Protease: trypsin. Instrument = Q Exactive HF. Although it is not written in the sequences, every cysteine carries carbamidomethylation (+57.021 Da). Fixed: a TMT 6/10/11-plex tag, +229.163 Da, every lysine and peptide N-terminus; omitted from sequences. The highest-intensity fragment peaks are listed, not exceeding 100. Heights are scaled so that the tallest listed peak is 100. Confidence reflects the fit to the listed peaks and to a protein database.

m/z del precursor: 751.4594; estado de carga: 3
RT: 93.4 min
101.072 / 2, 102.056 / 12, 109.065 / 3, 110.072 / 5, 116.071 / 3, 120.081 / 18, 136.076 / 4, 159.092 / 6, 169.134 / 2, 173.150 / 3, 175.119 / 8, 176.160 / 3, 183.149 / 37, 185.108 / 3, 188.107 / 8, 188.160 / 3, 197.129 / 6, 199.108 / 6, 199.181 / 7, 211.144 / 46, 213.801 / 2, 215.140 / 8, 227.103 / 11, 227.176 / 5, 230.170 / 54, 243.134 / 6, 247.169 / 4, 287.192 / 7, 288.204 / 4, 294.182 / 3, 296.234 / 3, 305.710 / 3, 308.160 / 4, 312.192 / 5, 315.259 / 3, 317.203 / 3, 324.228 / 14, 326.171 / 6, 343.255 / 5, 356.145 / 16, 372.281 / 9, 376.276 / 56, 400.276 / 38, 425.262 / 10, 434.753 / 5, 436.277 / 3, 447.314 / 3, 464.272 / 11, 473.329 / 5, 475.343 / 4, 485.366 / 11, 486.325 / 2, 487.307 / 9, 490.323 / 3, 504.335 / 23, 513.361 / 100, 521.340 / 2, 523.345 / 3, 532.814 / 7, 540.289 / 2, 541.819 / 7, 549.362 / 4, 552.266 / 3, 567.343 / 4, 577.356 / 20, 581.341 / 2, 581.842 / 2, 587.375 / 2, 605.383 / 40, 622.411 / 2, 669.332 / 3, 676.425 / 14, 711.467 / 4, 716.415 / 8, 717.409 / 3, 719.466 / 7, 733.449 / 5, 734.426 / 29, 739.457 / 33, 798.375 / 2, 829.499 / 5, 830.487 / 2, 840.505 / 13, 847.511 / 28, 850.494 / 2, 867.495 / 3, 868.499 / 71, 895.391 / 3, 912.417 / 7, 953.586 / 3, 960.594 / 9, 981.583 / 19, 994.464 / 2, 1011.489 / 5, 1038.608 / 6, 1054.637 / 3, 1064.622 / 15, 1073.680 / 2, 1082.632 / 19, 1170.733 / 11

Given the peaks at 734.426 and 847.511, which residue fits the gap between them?
They sit 113.085 apart, and that matches leucine or isoleucine (L/I) (residue mass 113.084).

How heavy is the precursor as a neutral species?
Result 2251.356 Da; calc: (m/z − 1.00728) × 3.

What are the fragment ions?
y1 376.276; y2 504.335; y3 605.383; y4 734.426; y5 847.511; y6 960.594; y7 1073.680; y8 1170.733; b1 287.192; b2 400.276; b3 513.361; b5 739.457; b6 868.499; b7 981.583; b8 1082.632; y2-H2O 486.325; y2-NH3 487.307; y3-H2O 587.375; y4-H2O 716.415; y5-H2O 829.499; y5-NH3 830.487; y8-NH3^2+ 577.356; b6-H2O 850.494; b8-H2O 1064.622; a2 372.281; a3 485.366; a6 840.505; a7 953.586; a8 1054.637; internal LP-CO 183.149; internal LT-H2O 197.129; internal TP 199.108; internal LL-CO 199.181; internal LP 211.144; internal LT 215.140; internal PE 227.103; internal LL 227.176; internal EL 243.134; internal LTP-H2O 294.182; internal LTP 312.192; internal LLP 324.228; internal PEE 356.145; imm. Q 101.072; imm. E 102.056; tag ion 230.170

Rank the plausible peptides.
1) GLLPEELTPLILETQK (0.99)

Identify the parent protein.
Electron transfer flavoprotein subunit alpha, mitochondrial (Etfa, Q99LC5), residues 86 to 101.

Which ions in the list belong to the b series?
b1, b2, b3, b5, b6, b7 and b8.

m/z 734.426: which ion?
mz=734.426; ion=y4; description=the last 4 residues (ETQK), charge 1+